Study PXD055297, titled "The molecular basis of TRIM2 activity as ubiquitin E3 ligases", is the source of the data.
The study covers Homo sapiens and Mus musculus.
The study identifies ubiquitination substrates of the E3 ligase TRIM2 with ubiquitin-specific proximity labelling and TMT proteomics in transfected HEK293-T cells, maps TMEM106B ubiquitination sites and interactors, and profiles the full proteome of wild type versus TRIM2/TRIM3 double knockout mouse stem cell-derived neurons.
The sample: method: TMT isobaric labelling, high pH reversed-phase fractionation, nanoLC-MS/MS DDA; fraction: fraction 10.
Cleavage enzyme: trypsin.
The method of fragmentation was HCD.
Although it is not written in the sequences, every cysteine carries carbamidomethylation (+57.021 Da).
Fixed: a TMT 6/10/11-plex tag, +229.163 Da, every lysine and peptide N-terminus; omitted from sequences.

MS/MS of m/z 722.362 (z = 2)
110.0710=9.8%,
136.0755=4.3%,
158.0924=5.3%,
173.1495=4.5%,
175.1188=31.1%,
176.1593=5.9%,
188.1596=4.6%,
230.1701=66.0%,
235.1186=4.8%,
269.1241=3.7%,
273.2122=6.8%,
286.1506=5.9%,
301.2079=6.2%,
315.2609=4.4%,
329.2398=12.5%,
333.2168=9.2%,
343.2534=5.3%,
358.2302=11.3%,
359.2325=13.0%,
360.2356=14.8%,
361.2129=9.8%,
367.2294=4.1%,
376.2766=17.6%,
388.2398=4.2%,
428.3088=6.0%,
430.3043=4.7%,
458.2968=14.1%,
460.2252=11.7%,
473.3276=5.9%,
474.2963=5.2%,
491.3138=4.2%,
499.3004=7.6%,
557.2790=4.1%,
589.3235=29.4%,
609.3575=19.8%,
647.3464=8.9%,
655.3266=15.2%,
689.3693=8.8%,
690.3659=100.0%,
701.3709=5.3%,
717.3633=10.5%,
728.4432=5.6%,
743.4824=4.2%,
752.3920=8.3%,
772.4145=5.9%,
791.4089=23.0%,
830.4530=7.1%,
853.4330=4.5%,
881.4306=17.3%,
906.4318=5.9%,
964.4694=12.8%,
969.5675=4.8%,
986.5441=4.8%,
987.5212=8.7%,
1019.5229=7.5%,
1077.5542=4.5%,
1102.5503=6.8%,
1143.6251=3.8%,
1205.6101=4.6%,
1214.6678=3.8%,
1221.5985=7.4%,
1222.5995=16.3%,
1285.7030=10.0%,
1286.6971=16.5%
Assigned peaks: y1 175.1188, b1 361.2129, b2 474.2963, b3 589.3235, b4 752.3920, b5 881.4306, y1-NH3 158.0924, y2-NH3 286.1506, y4-CH4SO 499.3004, y6-CH4SO 791.4089, y7-CH4SO 906.4318, y8-CH4SO 1019.5229, b6-CH4SO 964.4694, b7-CH4SO 1077.5542, b8-CH4SO 1205.6101, a1 333.2168, a5 853.4330, prec-CH4SO++ 690.3659, imm Y 136.0755, cleaved tag 230.1701
Hits:
1. MLDYEM(ox)LQR (99%)
Modified residues: oxidation on M6; Calculated mass: 1442.7101 Da; Cleavages seen: 6 of 8